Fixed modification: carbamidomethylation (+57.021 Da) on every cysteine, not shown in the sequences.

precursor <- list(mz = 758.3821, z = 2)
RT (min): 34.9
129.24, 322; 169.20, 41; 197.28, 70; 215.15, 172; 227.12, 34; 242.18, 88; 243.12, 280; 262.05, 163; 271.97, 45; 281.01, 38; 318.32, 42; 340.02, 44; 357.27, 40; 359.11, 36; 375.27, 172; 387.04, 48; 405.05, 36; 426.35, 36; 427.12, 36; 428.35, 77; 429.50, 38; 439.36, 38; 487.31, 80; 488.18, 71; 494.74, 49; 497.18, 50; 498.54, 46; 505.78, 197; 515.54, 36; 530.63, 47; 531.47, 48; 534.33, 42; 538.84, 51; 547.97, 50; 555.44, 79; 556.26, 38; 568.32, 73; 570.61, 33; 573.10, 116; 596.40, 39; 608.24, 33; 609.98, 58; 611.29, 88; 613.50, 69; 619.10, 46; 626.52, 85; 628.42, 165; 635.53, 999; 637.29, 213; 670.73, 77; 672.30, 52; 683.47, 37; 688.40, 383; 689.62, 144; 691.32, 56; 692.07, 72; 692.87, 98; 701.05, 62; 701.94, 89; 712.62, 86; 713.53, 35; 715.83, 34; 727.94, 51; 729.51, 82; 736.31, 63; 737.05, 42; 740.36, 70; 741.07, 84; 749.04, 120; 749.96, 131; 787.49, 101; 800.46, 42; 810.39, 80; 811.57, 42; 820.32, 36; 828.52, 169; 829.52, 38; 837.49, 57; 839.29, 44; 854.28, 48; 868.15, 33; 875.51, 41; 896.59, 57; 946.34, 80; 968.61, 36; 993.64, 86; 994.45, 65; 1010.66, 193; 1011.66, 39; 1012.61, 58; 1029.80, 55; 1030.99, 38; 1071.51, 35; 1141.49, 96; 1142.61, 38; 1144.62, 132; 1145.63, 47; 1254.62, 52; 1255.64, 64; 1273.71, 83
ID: MDASTPLATAERPR
Confidence: 99%
Modifications: none
Precursor mass error: -1.0 ppm
Intensity explained: 32%
Bond coverage: 8 of 13
Residues the ladder does not order: S4-T5, P6-L7, A10-E11, R12-R14
Matched peaks: b3+ 318.32; y3+ 428.35; y9++ 505.78; y5-NH3+ 611.29; y12-H2O++ 626.52; y5+ 628.42; y12++ 635.53; a7+ 688.40; y13++ 692.87; y6+ 729.51; b8+ 787.49; y7+ 800.46; y8-NH3+ 896.59; y9-NH3+ 993.64; y9-NH3+ isotope 994.45; y9+ 1010.66; y9+ isotope 1011.66

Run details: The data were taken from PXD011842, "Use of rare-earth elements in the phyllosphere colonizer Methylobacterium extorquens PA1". Sample from Methylorubrum extorquens PA1. Recorded for this sample: strain: PA1; material: bacterial cells; setting: in planta (Arabidopsis thaliana phyllosphere). For digestion, trypsin was used. Instrument: Orbitrap Fusion, HCD. Fragments were measured at unit resolution, so match them within 0.5 m/z.